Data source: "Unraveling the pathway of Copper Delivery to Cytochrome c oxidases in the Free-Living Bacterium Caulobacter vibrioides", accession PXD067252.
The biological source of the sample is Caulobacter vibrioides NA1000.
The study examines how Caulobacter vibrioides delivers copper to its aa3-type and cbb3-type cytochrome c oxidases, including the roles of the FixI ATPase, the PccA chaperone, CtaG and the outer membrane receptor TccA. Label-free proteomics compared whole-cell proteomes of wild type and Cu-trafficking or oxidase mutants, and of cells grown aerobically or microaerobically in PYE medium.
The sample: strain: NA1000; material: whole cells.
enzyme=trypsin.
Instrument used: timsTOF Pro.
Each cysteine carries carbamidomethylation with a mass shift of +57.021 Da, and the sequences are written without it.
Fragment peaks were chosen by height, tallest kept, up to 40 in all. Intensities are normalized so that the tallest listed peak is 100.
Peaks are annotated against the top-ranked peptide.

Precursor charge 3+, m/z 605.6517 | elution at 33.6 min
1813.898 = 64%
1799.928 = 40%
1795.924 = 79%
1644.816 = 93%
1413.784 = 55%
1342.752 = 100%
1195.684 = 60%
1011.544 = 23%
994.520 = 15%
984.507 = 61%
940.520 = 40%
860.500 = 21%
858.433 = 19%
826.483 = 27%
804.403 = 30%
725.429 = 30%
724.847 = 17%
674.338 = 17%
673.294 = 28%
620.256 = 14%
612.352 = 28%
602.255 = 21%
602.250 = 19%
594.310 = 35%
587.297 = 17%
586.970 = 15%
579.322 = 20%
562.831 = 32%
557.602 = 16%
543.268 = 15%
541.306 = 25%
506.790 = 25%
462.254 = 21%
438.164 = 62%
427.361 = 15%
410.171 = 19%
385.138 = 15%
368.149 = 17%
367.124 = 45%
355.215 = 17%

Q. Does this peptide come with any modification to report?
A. Modifications to report: none.

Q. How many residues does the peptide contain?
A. Residues: 17.

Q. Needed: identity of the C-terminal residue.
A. K, lysine.

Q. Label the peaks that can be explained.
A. [(385.138, "b4-NH3"), (462.254, "y8-NH3++"), (541.306, "y4"), (562.831, "y10++"), (602.255, "b6-H2O"), (612.352, "y5"), (620.256, "b6"), (673.294, "b7-H2O"), (725.429, "y6"), (804.403, "b8"), (826.483, "y7"), (940.520, "y8"), (994.520, "y9-NH3"), (1011.544, "y9"), (1195.684, "y11"), (1342.752, "y12"), (1413.784, "y13")]

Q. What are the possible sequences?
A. QADSAFALANTIAEHKK
Est. probability: 0.99

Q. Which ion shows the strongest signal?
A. At m/z 1342.752 the ion is y12, which denotes the last 12 residues (FALANTIAEHKK), charge 1+.

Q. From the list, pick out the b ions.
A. b6 and b8.

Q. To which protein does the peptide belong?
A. O-succinylhomoserine sulfhydrylase (metZ, A0A0H3C9I9), residues 267 to 283.

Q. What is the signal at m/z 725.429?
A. mz=725.429; ion=y6; description=the last 6 residues (IAEHKK), charge 1+